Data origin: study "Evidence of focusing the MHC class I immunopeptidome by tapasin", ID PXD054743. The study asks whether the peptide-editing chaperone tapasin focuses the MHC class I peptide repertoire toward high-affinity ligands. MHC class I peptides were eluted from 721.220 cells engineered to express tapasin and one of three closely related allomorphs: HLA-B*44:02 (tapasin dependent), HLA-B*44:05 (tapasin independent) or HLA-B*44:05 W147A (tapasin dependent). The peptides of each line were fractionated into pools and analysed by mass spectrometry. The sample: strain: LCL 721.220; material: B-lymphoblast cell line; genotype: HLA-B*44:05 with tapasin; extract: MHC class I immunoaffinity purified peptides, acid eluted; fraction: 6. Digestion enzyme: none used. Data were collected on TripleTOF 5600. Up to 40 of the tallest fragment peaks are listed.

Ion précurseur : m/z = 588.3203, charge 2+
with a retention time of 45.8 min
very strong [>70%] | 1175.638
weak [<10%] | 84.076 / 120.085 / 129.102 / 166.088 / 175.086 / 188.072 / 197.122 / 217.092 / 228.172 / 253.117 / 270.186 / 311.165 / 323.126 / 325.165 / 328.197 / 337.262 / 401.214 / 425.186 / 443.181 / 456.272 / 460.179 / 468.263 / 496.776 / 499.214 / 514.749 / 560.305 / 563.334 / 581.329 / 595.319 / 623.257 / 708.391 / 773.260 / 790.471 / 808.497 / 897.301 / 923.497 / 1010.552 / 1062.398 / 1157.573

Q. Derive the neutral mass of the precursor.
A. 1174.626 Da, calculated as (m/z − 1.00728) × 2.

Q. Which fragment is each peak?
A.
ion	m/z
y1	166.09
y2	253.12
b3-NH3	323.13
b9-H2O(2+)	496.78
b5	581.33
y5	595.32
y6	708.39
b7-H2O	790.47
b7	808.50
b9	1010.55
precursor	1175.64

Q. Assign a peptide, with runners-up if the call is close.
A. {"[Gln->pyro-Glu]-QEVKLKVDSF": "99%"}